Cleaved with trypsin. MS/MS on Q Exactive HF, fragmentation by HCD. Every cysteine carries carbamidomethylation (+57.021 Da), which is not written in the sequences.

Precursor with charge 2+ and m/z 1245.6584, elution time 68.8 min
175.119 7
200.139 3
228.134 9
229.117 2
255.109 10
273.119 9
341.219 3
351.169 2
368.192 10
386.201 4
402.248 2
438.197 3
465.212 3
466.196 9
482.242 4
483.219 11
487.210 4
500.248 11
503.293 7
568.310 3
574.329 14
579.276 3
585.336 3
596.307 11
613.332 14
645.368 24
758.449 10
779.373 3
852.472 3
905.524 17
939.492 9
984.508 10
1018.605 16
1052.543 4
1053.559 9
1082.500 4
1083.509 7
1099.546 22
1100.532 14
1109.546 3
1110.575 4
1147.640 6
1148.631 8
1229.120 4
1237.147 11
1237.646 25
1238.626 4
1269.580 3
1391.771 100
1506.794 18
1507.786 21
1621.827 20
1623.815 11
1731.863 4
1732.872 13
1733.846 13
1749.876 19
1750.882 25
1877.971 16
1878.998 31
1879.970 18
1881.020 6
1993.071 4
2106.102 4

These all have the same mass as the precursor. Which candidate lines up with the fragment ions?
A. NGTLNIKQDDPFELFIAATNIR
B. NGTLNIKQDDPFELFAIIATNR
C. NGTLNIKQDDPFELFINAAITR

A fits best. How many b and y ions does each candidate match? 22 for A, 19 for B and 19 for C.

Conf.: very high
What each peak is: y12 (1391.771) | y15 isotope (1750.882) | prec-NH3++ isotope (1237.646) | y6 (645.368) | b10 (1099.546) | y13 isotope (1507.786) | y14 (1621.827) | y15 (1749.876) | y13 (1506.794) | y8 (905.524) | y9 (1018.605) | y16 (1877.971) | b6 (613.332) | y5 (574.329) | b15 (1732.872) | b5-NH3 (483.219) | b6-NH3 (596.307) | prec-NH3++ (1237.147) | b5 (500.248) | y7 (758.449) | b9 (984.508) | b3-H2O (255.109) | b4-H2O (368.192) | int. LN (228.134) | y16++ (939.492) | b3 (273.119) | y1 (175.119) | y4 (503.293) | y10 (1147.640) | b10-NH3 (1082.500) | y15-H2O (1731.863) | b4 (386.201) | b5-H2O (482.242) | b8-NH3 (852.472) | int. LNI (341.219) | int. LN-CO (200.139) | a6 (585.336) | y3 (402.248)